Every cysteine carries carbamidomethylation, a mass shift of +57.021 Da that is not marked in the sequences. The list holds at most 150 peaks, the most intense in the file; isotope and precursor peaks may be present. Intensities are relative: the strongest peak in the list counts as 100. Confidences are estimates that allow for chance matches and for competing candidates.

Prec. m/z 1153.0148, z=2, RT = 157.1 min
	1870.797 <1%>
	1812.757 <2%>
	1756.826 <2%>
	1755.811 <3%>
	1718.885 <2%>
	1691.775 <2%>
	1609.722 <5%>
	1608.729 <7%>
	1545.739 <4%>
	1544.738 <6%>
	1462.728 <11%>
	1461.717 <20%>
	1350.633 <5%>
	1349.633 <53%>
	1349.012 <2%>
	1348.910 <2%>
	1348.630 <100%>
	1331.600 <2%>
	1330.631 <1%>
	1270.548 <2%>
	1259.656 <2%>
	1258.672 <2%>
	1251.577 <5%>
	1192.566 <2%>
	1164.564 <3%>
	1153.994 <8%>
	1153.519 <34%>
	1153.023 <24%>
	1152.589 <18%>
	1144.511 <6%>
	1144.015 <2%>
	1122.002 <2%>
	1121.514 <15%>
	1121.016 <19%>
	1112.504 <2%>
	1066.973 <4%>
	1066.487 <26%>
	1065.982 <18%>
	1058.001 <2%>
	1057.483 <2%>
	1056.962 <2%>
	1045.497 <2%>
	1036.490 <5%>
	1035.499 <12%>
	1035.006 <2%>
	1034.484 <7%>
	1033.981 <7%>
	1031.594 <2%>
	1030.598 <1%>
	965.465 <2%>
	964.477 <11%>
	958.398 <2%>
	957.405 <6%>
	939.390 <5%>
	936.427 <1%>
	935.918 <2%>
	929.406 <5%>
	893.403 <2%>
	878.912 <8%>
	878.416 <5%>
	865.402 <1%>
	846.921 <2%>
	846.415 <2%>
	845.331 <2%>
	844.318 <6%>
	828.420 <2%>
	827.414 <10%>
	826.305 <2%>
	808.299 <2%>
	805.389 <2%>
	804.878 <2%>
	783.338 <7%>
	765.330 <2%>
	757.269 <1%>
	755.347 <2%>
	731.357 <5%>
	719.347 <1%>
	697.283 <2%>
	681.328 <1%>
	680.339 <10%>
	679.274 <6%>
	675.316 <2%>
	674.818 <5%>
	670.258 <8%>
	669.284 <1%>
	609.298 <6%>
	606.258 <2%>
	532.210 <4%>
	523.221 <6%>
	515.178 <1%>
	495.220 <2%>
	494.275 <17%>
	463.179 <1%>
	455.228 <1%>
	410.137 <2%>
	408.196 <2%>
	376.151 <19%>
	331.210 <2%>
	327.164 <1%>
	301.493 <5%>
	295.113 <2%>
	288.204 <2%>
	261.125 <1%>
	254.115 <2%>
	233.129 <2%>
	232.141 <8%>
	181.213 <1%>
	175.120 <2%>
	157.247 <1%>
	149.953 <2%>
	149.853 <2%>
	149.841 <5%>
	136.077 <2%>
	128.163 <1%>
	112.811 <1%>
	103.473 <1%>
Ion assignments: imm(Y) at 136.077, y1 at 175.120, y2 at 232.141, PY-28 internal at 233.129, b3-18 at 254.115, PY internal at 261.125, FM[Oxidation] internal at 295.113, y3 at 331.210, PYD internal at 376.151, FM[Oxidation]L internal at 408.196, DFM[Oxidation] internal at 410.137, y4 at 494.275, PYDF internal at 523.221, b5-18 at 532.210, y5 at 609.298, a6 at 669.284, PYDFM[Oxidation] internal at 670.258, y12^2+ at 674.818, y12^2+ isotope at 675.316, b6-18 at 679.274, y6 at 680.339, b6 at 697.283, y13^2+ at 731.357, PYDFM[Oxidation]L internal at 783.338, y14^2+ at 804.878, b7-18 at 826.305, y7 at 827.414, y7 isotope at 828.420, b7 at 844.318, y15-64^2+ at 846.415, y15-64^2+ isotope at 846.921, y15^2+ at 878.416, y15^2+ isotope at 878.912, b8-64 at 893.403, a8 at 929.406, y16^2+ at 935.918, y16^2+ isotope at 936.427, b8-18 at 939.390, b8 at 957.405, y8 at 964.477, y18-64^2+ at 1033.981, y18-64^2+ isotope at 1034.484, y9 at 1035.499, b19-18^2+ at 1056.962, y18-17^2+ at 1057.483, y18^2+ at 1065.982, y18^2+ isotope at 1066.487, prec-64^2+ at 1121.016, prec-64^2+ isotope at 1121.514, prec-18^2+ at 1144.015, prec-17^2+ at 1144.511, prec^2+ at 1153.023, prec^2+ isotope at 1153.519, y10 at 1164.564, y11 at 1251.577, b11 at 1270.548, y12-18 at 1330.631, y12-17 at 1331.600, y12 at 1348.630, y12 isotope at 1349.633, y12 2nd isotope at 1350.633, y13 at 1461.717, y13 isotope at 1462.728, y14 at 1608.729, y14 isotope at 1609.722, y15 at 1755.811, y15 isotope at 1756.826
Candidate: SSPYDFM[Oxidation]LPSEAHFADYVGR [99%]
Monoisotopic mass: 2304.0157 Da
Matched intensity: 83%
Bond coverage: 17 of 19
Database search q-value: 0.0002
Protein: Thiosulfate sulfurtransferase (TST, P25324)
Taxon: Gallus gallus
Observed mass: 2304.015 Da
Residues the ladder does not order: P3-Y4

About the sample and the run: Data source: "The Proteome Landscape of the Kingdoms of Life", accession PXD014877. The peptides result from digestion with trypsin. Fragment spectra were generated by HCD and measured on Q Exactive.